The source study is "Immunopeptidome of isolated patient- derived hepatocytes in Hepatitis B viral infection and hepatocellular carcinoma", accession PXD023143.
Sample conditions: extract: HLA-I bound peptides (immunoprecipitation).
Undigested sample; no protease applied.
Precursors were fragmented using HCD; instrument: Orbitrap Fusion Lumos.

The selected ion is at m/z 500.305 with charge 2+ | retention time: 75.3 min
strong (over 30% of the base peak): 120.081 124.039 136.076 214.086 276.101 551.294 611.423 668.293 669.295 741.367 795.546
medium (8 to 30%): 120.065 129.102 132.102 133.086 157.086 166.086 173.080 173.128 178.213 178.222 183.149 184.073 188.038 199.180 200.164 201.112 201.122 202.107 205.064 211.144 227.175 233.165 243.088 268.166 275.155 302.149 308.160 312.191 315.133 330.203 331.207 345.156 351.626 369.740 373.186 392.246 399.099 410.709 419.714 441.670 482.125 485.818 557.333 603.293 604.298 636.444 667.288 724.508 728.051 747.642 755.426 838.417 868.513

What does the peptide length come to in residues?
The peptide has 9 residues.

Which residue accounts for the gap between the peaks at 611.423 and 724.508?
The spacing comes out at 113.085. That corresponds to leucine or isoleucine (L/I), residue mass 113.084.

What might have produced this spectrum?
GM[+15.9949]ALPRLII
Est. probability: 99%

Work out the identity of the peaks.
y1: 132.102
b2: 205.064
y2-H2O: 227.175
b3: 276.101
y5: 611.423
y6: 724.508
b7: 755.426
y7: 795.546
b8: 868.513